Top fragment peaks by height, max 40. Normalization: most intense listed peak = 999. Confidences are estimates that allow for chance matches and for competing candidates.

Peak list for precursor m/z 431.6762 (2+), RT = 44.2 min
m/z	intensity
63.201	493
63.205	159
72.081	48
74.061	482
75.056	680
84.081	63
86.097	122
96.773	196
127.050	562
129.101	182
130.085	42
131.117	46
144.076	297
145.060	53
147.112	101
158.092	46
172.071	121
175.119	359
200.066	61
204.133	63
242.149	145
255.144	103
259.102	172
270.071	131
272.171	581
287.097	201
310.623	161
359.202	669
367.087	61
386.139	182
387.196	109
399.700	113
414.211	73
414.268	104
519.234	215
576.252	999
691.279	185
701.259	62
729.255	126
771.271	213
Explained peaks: a(1) at 144.076; y(1)-NH3 at 158.092; b(1) at 172.071; y(1) at 175.119; y(2)-NH3 at 255.144; a(2) at 259.102; b(2)-NH3 at 270.071; y(2) at 272.171; b(2) at 287.097; y(3) at 359.202; y(4) at 519.234; y(5) at 576.252; y(6) at 691.279
Peptide: [+57.0215]-NDGC[+57.0215]SPR
ID confidence: highly likely, 90%
Formula: C31H51N13O14S
Theoretical neutral mass: 861.3399 Da
Precursor mass error: -2.4 ppm
Cleavages seen: 6 of 6
Neutral mass: 861.338 Da

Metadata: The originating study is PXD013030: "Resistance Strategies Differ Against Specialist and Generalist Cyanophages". Conditions of this sample: organism: Synechococcus; treatment: cyanophage infection. For digestion, trypsin was used. Precursors were fragmented using HCD; instrument: Q Exactive.